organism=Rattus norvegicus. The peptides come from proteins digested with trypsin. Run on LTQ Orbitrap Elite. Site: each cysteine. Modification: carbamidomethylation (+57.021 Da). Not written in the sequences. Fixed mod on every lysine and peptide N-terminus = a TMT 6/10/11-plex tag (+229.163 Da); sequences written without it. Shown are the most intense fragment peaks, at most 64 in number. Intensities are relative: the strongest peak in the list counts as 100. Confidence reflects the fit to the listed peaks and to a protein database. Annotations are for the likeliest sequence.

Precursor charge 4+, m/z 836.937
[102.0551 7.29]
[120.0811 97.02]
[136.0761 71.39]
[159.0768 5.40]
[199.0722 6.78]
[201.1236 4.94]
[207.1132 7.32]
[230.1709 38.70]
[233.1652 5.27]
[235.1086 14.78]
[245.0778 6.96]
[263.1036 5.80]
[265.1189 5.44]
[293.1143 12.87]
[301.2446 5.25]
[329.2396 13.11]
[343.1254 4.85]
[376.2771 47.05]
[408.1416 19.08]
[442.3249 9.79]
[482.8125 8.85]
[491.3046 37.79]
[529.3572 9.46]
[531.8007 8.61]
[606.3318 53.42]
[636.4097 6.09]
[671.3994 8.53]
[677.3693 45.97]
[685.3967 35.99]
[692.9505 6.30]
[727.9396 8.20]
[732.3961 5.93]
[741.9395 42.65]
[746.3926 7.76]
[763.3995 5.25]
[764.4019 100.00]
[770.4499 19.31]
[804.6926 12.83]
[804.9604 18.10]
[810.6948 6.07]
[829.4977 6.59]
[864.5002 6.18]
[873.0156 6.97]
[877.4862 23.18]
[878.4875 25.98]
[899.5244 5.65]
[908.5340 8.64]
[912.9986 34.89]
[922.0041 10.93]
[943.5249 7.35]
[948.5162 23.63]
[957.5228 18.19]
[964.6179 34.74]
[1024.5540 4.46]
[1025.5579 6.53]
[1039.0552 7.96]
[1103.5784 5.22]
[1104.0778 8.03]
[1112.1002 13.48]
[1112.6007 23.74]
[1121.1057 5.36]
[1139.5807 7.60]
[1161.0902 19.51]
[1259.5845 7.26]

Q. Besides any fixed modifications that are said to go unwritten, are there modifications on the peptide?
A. Yes, it carries phosphorylation on S7.

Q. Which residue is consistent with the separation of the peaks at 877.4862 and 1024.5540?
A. A residue mass of 147.0684, that of phenylalanine (F), matches the observed gap of 147.0678.

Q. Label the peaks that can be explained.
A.
mz,ion
764.4019,y5
120.0811,imm(F)
136.0761,imm(Y)
606.3318,y3
376.2771,y1
677.3693,y4
741.9395,b11 2+
230.1709,intact tag
491.3046,y2
685.3967,b10 2+
912.9986,b15-H2O 2+
964.6179,b7-H3PO4
878.4875,b14 2+
1112.6007,b19-H3PO4 2+ isotope
948.5162,b16-H2O 2+
877.4862,y6
1161.0902,b19 2+
770.4499,b12 2+
408.1416,internal YED
957.5228,b16 2+
804.9604,b13-H2O 2+
235.1086,internal AY
1112.1002,b19-H3PO4 2+
329.2396,b1
293.1143,internal YE
922.0041,b15 2+
442.3249,b2
529.3572,b3
482.8125,b7-H3PO4 2+
908.5340,b16-H3PO4 2+
531.8007,b7 2+
1104.0778,b18 2+ isotope
1039.0552,b17 2+
746.3926,y5-H2O
1139.5807,y8
207.1132,internal AY-CO
102.0551,imm(E)
873.0156,b15-H3PO4 2+
245.0778,internal ED
829.4977,b14-H3PO4 2+
692.9505,b11-H3PO4 2+
636.4097,b10-H3PO4 2+
263.1036,internal DF
265.1189,internal YE-CO
159.0768,internal SA
301.2446,a1
1103.5784,b18 2+
201.1236,internal LS
1024.5540,y7

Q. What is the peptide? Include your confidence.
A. {"VLSPLRS[+79.9663]PPLIGSESAYEDFLSADDK": "good, 85%", "VLS[+79.9663]PLRSPPLIGSESAYEDFLSADDK": "speculative, 15%"}
Too few site-determining ions to place the modification firmly.